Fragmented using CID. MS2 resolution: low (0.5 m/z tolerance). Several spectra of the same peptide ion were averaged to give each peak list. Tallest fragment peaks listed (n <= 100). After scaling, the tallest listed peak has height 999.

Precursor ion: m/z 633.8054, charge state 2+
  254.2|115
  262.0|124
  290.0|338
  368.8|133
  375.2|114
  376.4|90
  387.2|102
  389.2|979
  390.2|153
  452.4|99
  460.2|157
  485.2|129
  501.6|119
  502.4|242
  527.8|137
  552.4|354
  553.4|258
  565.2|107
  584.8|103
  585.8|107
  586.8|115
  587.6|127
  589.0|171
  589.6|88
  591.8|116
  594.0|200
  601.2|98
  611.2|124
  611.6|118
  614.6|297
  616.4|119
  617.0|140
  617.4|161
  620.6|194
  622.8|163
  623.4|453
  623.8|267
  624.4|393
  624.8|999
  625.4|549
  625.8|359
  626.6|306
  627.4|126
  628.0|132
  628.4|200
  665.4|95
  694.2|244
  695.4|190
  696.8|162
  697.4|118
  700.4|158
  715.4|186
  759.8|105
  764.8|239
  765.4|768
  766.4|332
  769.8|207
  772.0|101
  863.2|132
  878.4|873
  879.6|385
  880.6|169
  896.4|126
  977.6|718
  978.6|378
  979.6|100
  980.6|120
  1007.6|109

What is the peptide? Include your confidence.
C(cam)EVIAAAFEEK (very high, 99%)

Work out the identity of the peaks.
[(262.0, "a2"), (290.0, "b2"), (387.2, "y3-H2O"), (389.2, "b3"), (390.2, "b3 13C"), (502.4, "b4"), (552.4, "y4"), (623.4, "y5"), (624.8, "p-H2O^2+"), (694.2, "y6"), (697.4, "b7-H2O"), (715.4, "b7"), (765.4, "y7"), (766.4, "y7 13C"), (878.4, "y8"), (879.6, "y8 13C"), (977.6, "y9"), (978.6, "y9 13C")]

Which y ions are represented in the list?
y4, y5, y6, y7, y8 and y9.